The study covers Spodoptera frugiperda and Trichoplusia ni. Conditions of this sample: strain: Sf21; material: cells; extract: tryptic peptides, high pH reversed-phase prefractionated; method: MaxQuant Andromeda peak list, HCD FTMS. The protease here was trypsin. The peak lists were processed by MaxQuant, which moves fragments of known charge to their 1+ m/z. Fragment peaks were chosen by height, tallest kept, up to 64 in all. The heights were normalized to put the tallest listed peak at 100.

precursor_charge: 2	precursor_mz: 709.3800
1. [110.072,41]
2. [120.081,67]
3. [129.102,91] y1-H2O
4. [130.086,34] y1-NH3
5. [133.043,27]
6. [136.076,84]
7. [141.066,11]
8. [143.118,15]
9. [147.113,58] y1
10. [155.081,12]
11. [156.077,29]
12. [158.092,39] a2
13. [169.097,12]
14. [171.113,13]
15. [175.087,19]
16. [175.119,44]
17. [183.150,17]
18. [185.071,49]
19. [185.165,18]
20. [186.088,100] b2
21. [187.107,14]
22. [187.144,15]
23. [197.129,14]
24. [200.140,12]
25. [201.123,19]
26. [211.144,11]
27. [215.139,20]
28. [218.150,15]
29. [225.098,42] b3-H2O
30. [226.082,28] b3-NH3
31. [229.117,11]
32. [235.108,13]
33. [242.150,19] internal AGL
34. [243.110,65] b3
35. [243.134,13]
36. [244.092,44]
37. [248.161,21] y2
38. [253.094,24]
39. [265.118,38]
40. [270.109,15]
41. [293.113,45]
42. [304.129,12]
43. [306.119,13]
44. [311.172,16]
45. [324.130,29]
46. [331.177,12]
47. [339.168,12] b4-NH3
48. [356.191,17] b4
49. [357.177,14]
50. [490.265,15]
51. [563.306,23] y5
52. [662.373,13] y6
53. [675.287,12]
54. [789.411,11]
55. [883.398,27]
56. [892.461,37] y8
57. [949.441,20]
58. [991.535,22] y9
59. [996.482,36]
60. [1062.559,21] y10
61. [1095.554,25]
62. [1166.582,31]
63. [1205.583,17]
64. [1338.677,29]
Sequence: NAGLAVTEVSDITK
Chance of being right: 99%
Mods: none
Calculated monoisotopic mass: 1416.7460 Da
Precursor mass error: -0.4 ppm